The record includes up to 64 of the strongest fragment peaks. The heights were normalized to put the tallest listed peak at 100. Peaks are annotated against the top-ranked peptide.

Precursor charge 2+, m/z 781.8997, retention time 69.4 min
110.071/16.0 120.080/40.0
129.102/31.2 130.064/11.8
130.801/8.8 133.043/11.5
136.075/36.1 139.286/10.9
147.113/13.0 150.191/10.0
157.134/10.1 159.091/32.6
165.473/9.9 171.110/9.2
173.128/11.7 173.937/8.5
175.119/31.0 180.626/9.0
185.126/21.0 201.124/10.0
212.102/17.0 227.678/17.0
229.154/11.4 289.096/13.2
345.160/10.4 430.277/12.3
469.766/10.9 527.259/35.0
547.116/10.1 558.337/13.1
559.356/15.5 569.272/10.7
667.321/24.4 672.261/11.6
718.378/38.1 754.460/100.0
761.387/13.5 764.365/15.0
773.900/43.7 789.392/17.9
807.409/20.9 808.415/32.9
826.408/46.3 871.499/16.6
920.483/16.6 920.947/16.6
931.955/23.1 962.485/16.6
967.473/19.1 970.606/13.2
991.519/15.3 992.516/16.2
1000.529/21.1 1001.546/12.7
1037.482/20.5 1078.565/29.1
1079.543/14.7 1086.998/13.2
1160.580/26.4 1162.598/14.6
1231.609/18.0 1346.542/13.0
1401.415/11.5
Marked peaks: 120.08 is immonium F; 133.04 is immonium C(cam); 157.13 is a2; 175.12 is y1; 185.13 is b2; 430.28 is y4; 558.34 is y5; 871.50 is y8; 1160.58 is y10; 1231.61 is y11
Sequence: ALFAC[+57.0215]EELAQAALR
Chance of being right: 0.95
Lower-ranked matches: -
Molecular formula: C68H111N19O21S
Share of listed intensity explained: 16%
Backbone bonds with an ion: 7 of 13
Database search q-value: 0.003
Protein match: Epithelial splicing regulatory protein 2 (ESRP2, Q9H6T0)
Position in protein: 407-420
Organism: Homo sapiens
Residues whose order the peaks leave open: A1-L2, C5-E6, E7-A9, A11-L13

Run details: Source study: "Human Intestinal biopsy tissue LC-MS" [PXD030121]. The sample under study is from Homo sapiens. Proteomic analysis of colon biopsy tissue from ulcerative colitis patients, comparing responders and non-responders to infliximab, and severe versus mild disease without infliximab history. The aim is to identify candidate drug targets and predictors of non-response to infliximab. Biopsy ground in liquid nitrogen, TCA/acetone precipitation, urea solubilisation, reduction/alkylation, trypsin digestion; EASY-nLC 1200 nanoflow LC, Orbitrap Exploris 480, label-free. Sample conditions: material: colon biopsy tissue; clinical group: severe ulcerative colitis; treatment: none (no infliximab history). Digested with trypsin. MS2 spectra: HCD, acquired on Orbitrap Exploris 480.